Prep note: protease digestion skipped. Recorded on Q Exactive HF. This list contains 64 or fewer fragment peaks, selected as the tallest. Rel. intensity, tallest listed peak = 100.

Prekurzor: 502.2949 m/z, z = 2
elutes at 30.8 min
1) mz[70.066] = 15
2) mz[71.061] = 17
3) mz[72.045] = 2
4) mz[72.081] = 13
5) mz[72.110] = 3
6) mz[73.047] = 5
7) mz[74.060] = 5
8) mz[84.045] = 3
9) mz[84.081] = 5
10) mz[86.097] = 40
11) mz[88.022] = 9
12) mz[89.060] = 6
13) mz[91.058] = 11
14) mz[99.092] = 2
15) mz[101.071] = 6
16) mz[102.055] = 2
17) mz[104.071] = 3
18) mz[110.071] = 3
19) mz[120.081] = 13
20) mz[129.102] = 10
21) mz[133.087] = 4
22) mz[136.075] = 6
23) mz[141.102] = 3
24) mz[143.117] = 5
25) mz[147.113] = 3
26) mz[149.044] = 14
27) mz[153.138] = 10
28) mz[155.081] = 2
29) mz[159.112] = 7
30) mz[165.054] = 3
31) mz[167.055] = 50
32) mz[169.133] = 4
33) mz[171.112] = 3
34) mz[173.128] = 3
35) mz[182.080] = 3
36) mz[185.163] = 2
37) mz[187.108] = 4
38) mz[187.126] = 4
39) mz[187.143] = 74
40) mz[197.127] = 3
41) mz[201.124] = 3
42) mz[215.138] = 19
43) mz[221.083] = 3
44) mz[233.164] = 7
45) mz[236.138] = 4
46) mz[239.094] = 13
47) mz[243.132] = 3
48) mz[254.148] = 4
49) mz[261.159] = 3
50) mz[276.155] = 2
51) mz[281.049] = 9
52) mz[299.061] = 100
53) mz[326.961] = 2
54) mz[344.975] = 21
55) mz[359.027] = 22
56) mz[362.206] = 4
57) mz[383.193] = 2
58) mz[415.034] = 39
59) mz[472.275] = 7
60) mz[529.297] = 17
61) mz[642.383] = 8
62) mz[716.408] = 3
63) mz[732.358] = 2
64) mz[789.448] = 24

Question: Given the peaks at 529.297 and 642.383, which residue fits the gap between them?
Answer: With a residue mass of 113.084, leucine or isoleucine (L/I) matches the gap of 113.086.

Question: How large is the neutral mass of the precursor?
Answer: With 1.00728 as the proton mass, (m/z − 1.00728) × 2 = 1002.575 Da.

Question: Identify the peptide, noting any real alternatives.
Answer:
  TIFIGPVEK: 0.99

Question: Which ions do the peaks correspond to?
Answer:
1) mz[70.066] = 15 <imm. P>
2) mz[71.061] = 17 <none>
3) mz[72.045] = 2 <none>
4) mz[72.081] = 13 <imm. V>
5) mz[72.110] = 3 <none>
6) mz[73.047] = 5 <none>
7) mz[74.060] = 5 <a1>
8) mz[84.045] = 3 <imm. E-H2O>
9) mz[84.081] = 5 <imm. K-NH3>
10) mz[86.097] = 40 <imm. L/I>
11) mz[88.022] = 9 <none>
12) mz[89.060] = 6 <none>
13) mz[91.058] = 11 <none>
14) mz[99.092] = 2 <none>
15) mz[101.071] = 6 <none>
16) mz[102.055] = 2 <imm. E>
17) mz[104.071] = 3 <none>
18) mz[110.071] = 3 <none>
19) mz[120.081] = 13 <imm. F>
20) mz[129.102] = 10 <y1-H2O>
21) mz[133.087] = 4 <none>
22) mz[136.075] = 6 <none>
23) mz[141.102] = 3 <none>
24) mz[143.117] = 5 <none>
25) mz[147.113] = 3 <y1>
26) mz[149.044] = 14 <none>
27) mz[153.138] = 10 <none>
28) mz[155.081] = 2 <none>
29) mz[159.112] = 7 <none>
30) mz[165.054] = 3 <none>
31) mz[167.055] = 50 <none>
32) mz[169.133] = 4 <none>
33) mz[171.112] = 3 <none>
34) mz[173.128] = 3 <none>
35) mz[182.080] = 3 <none>
36) mz[185.163] = 2 <none>
37) mz[187.108] = 4 <none>
38) mz[187.126] = 4 <none>
39) mz[187.143] = 74 <a2>
40) mz[197.127] = 3 <b2-H2O>
41) mz[201.124] = 3 <none>
42) mz[215.138] = 19 <b2>
43) mz[221.083] = 3 <none>
44) mz[233.164] = 7 <none>
45) mz[236.138] = 4 <none>
46) mz[239.094] = 13 <none>
47) mz[243.132] = 3 <none>
48) mz[254.148] = 4 <int GPV>
49) mz[261.159] = 3 <none>
50) mz[276.155] = 2 <y2>
51) mz[281.049] = 9 <none>
52) mz[299.061] = 100 <none>
53) mz[326.961] = 2 <none>
54) mz[344.975] = 21 <none>
55) mz[359.027] = 22 <none>
56) mz[362.206] = 4 <b3>
57) mz[383.193] = 2 <int GPVE>
58) mz[415.034] = 39 <none>
59) mz[472.275] = 7 <y4>
60) mz[529.297] = 17 <y5>
61) mz[642.383] = 8 <y6>
62) mz[716.408] = 3 <none>
63) mz[732.358] = 2 <none>
64) mz[789.448] = 24 <y7>

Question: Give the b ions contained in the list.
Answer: b2 and b3.